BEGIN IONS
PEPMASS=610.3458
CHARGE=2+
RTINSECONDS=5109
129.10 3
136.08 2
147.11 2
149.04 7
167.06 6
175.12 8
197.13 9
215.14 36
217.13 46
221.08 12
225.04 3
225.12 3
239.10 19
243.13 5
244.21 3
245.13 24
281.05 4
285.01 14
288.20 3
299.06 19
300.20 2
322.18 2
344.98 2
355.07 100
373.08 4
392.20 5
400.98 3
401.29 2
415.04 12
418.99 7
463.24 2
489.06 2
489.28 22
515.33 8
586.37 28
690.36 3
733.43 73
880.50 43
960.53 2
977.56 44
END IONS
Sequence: ELPFFANIIR
How sure: very high
Other contenders: none found
Modifications: none; Share of listed intensity explained: 61%; Backbone bonds with an ion: 8 of 9; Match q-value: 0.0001; Organism: Entamoeba histolytica; Order not fixed by the main ion series: E1-L2
Fragment assignments:
733.43,y6
217.13,int. PF-CO
977.56,y8
880.50,y7
215.14,a2
586.37,y5
245.13,int. PF
489.28,y8²⁺
515.33,y4
175.12,y1
243.13,b2
392.20,int. PFF
288.20,y2
225.12,b2-H2O
690.36,int. PFFANI
960.53,y8-NH3
401.29,y3
322.18,b3-H2O
463.24,int. PFFA

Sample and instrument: Sample from Entamoeba histolytica HM-1:IMSS. Proteolysis was carried out with trypsin. Spectra from Orbitrap Fusion Lumos.